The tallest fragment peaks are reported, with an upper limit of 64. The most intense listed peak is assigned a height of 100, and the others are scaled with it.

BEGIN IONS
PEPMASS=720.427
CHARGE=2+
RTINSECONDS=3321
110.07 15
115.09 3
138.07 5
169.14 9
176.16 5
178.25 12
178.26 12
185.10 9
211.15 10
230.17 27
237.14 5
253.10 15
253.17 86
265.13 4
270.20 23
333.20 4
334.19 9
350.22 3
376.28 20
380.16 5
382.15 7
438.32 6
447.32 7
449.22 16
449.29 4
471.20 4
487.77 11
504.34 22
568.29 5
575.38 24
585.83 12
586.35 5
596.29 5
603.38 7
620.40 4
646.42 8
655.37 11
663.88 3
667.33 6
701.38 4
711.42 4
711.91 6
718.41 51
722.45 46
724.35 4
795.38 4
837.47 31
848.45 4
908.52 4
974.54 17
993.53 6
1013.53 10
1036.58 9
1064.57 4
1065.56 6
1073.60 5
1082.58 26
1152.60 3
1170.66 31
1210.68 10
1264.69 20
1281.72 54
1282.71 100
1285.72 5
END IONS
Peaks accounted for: 376.28 is y1; 447.32 is y2; 504.34 is y3; 575.38 is y4; 722.45 is y5; 837.47 is y6; 974.54 is y7; 487.77 is y7²⁺; 1073.60 is y8; 1170.66 is y9; 585.83 is y9²⁺; 663.88 is y10²⁺; 270.20 is b2; 603.38 is b5; 718.41 is b6; 993.53 is b9; 1064.57 is b10; 655.37 is y10-NH3²⁺; 253.17 is b2-NH3; 350.22 is b3-NH3; 449.29 is b4-NH3; 586.35 is b5-NH3; 701.38 is b6-NH3; 848.45 is b7-NH3; 1036.58 is a10; 711.42 is p-H2O²⁺; 711.91 is p-NH3²⁺; 237.14 is VH internal; 253.10 is HD internal; 334.19 is PVH internal; 449.22 is PVHD internal; 471.20 is HDFA internal; 596.29 is PVHDF internal; 667.33 is PVHDFA internal; 110.07 is immonium H; 230.17 is whole tag
Peptide matches:
1) LRPVHDFAGAK[TMT6plex] - 99%
Calculated mass: 1438.8248 Da
Protein match: 3-chloro-4-hydroxyphenylacetate reductive dehalogenase (cprA, P81594)
Position in protein: 59-69
Protein's organism: Desulfitobacterium hafniense
Order taken from the database: none

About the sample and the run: Sample origin: Desulfitobacterium hafniense DCB-2. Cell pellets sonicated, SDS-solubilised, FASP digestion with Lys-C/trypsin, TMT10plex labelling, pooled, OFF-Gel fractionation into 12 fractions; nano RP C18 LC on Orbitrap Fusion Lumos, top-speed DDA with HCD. Sample details: strain: DCB-2; material: cells; extract: OFF-Gel peptide fraction; fraction: 11. Proteins were digested with trypsin. Fragment spectra were generated by HCD and measured on Orbitrap Fusion Lumos.